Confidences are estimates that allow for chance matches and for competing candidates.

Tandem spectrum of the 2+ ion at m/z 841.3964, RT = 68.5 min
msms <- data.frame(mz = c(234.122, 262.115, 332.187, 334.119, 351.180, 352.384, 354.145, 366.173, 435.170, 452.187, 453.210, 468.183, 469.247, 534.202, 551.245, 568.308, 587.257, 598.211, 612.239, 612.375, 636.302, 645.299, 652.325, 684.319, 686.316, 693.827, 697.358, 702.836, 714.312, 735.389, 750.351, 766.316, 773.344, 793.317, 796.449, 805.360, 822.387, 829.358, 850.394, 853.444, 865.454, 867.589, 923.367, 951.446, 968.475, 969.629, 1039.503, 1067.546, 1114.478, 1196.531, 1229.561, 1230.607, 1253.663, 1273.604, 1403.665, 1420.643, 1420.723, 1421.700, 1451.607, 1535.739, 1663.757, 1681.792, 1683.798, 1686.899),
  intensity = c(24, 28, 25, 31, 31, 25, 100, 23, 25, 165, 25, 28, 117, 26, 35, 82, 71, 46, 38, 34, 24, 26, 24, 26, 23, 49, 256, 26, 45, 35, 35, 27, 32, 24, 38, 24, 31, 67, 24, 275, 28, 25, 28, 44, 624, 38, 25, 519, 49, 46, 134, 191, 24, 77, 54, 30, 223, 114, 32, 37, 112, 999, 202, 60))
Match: FNW(+3.99)YVDGVEVHNAK - highly likely
Modified residues: oxidation to kynurenine on W3
Precursor mass error: -6.8 ppm
Matched intensity: 64%
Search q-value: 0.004
Neutral mass: 1680.778 Da
Interpreted peaks: prec (1681.792), y9 (968.475), y10 (1067.546), y8 (853.444), y6 (697.358), y11 (1230.607), b3 (452.187), y4 (469.247), y5 (568.308), b6 (829.358), y12-NH3 (1403.665), b9 (1114.478), b10-NH3 (1196.531), b5 (714.312), y9-NH3 (951.446), b2 (262.115), internal-NW(+3.99)Y (468.183), b3-NH3 (435.170), y3 (332.187), internal-W(+3.99)YV (453.210), a2 (234.122), internal-EVH (366.173)

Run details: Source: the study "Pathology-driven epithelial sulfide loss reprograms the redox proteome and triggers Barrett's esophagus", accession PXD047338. The sample material stems from Homo sapiens. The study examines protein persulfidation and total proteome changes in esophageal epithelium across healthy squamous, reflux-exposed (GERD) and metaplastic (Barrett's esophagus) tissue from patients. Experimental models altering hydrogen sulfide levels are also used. The sample: material: esophageal biopsy. The protein sample was treated with trypsin for digestion. Run on timsTOF Pro 2.